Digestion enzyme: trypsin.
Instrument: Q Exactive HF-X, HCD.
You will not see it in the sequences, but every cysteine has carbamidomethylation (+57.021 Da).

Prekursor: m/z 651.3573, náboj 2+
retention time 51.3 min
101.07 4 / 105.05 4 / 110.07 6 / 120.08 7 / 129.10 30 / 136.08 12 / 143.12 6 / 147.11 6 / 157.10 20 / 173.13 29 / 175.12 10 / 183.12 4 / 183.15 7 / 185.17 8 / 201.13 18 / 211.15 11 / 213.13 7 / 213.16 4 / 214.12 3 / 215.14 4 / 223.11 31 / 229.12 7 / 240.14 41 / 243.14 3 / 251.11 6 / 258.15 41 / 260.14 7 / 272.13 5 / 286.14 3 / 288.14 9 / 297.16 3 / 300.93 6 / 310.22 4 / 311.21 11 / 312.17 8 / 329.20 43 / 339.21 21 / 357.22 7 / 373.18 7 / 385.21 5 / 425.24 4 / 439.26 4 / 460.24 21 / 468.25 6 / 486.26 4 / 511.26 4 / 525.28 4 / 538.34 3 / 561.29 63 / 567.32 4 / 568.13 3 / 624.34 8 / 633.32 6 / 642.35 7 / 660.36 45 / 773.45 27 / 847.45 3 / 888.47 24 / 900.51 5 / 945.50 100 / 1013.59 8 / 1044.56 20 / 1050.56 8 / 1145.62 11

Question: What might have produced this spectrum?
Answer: GVTVGDLVTMPGR, probability 0.99

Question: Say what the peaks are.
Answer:
- y1, 175.12
- y3, 329.20
- y4, 460.24
- y5, 561.29
- y6, 660.36
- y7, 773.45
- y8, 888.47
- y9, 945.50
- y10, 1044.56
- y11, 1145.62
- b2, 157.10
- b3, 258.15
- b4, 357.22
- b7, 642.35
- y3-NH3, 312.17
- b3-H2O, 240.14
- b4-H2O, 339.21
- b6-H2O, 511.26
- b7-H2O, 624.34
- a2, 129.10
- internal VT-CO, 173.13
- internal VT-H2O, 183.12
- internal LV-CO, 185.17
- internal VT, 201.13
- internal LV, 213.16
- internal DL, 229.12
- internal VGD, 272.13
- internal GDL, 286.14
- internal TVGD, 373.18
- internal VGDL, 385.21